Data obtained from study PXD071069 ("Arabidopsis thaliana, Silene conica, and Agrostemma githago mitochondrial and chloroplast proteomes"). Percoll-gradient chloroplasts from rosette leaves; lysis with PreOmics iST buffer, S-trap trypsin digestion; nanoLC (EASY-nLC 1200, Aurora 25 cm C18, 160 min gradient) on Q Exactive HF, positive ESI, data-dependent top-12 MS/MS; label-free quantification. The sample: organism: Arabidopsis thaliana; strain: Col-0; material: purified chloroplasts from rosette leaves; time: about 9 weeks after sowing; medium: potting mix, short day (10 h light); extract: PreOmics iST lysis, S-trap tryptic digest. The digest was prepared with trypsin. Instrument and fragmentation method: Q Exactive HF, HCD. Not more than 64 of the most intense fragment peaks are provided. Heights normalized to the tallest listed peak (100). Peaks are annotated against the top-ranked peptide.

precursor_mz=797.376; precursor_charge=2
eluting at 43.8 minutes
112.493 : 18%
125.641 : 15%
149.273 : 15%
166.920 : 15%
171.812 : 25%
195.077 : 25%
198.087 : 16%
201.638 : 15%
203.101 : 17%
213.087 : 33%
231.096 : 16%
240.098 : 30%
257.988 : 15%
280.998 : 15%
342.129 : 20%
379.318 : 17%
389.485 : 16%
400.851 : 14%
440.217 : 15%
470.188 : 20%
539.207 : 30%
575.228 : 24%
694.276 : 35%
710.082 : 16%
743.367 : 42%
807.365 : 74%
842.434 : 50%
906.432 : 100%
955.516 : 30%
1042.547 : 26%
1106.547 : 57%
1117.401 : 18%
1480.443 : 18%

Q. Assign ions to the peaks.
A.
906.432 → y7
807.365 → y6
1106.547 → y9
842.434 → y7-64
743.367 → y6-64
694.276 → y5
213.087 → b2-18
955.516 → y8-64
1042.547 → y9-64
575.228 → b5
342.129 → b3-18
470.188 → b4-18
203.101 → a2
231.096 → b2

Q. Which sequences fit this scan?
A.
* ETEQSIVLNEM[Oxidation]ER: almost certain

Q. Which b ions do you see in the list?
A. b2 and b5.

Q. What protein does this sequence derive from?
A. SLH domain-containing protein (AN1_LOCUS23128, A0A654G3J9, Arabidopsis thaliana), residues 828 to 840; number of other genes with the same peptide: 5.

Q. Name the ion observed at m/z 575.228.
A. For m/z 575.228, the assignment is b5: the first 5 residues (ETEQS), charge 1+.